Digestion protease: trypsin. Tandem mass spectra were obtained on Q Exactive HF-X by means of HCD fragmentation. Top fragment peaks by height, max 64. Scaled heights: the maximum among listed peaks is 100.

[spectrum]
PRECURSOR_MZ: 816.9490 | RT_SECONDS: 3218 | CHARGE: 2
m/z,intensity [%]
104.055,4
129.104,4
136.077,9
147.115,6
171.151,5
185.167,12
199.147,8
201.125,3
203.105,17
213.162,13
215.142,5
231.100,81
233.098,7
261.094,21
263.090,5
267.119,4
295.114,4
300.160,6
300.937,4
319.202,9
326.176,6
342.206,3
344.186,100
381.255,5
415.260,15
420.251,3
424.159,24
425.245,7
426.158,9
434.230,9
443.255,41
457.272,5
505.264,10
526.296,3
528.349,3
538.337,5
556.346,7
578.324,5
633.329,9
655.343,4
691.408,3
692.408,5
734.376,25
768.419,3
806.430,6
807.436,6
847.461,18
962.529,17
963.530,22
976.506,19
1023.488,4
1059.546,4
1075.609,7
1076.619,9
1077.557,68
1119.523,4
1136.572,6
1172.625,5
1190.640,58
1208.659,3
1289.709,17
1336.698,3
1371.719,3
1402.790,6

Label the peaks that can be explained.
147.12	y1
319.20	y3
434.23	y4
505.26	y5
633.33	y6
734.38	y7
847.46	y8
976.51	y9
1077.56	y10
1190.64	y11
1289.71	y12
1402.79	y13
231.10	b2
344.19	b3
443.26	b4
556.35	b5
129.10	y1-H2O
201.13	y2-NH3
1059.55	y10-H2O
1172.63	y11-H2O
326.18	b3-H2O
425.25	b4-H2O
768.42	b7-H2O
203.11	a2
415.26	a4
528.35	a5
185.17	int. LV-CO
213.16	int. LV
215.14	int. IT
342.21	int. ELV
457.27	int. ITEL

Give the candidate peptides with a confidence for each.
TELVITELTQADTAK (prob. 0.99)
Likely interfering peptide: MEYMIGVDLGTTATK, charge 2, m/z 815.41; its peaks: b2 261.09, y4 420.25, b3 424.16, y6 578.32, y7 691.41, y8 806.43, y10 962.53, y11 1075.61